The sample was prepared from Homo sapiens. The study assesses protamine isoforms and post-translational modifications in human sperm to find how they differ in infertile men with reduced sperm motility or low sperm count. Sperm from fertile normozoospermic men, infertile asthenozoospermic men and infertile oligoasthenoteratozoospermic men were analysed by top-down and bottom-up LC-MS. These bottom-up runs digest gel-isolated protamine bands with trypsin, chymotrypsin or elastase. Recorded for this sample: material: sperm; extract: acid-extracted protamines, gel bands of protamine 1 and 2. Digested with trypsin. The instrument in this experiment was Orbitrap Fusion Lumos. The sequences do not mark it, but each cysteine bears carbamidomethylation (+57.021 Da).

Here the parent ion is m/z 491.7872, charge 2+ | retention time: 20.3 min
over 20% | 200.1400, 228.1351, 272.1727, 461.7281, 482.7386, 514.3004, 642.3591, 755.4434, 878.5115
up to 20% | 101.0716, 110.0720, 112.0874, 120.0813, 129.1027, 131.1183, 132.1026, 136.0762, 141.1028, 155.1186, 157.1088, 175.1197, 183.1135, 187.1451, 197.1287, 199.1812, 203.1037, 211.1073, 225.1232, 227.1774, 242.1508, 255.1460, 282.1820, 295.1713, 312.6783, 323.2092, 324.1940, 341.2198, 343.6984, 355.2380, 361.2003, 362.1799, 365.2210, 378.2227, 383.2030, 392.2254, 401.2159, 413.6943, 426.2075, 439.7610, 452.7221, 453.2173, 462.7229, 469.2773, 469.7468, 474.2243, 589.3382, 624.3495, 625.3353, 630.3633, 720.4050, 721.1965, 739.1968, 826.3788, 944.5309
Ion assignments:
- 175.1197: y1+ +R
- 272.1727: y2+ +P
- 401.2159: y3+ +E
- 514.3004: y4+ +I
- 642.3591: y5+ +Q
- 755.4434: y6+ +L
- 378.2227: y6++
- 228.1351: b2+ +NL
- 341.2198: b3+ +L
- 469.2773: b4+ +Q
- 157.1088: y1-H2O+
- 255.1460: y2-NH3+
- 383.2030: y3-H2O+
- 624.3495: y5-H2O+
- 625.3353: y5-NH3+
- 312.6783: y5-H2O++
- 211.1073: b2-NH3+
- 323.2092: b3-H2O+
- 324.1940: b3-NH3+
- 200.1400: a2+
- 199.1812: internal LL-CO
- 227.1774: internal LL
- 242.1508: internal LQ
- 355.2380: internal LLQ
- 101.0716: imm Q
- 112.0874: imm R-NH3
Best match: NLLQIEPR (99%)
PTMs: none
Molecular formula: C43H75N13O13
Theoretical neutral mass: 981.5607 Da
Intensity explained: 63%
Backbone bonds with an ion: 6 of 7
Protein: Mitochondrial import receptor subunit TOM34 (TOMM34, Q15785)
Location: 286-293
Measured neutral mass: 981.560 Da
Peptide ends: one end was not made by the enzyme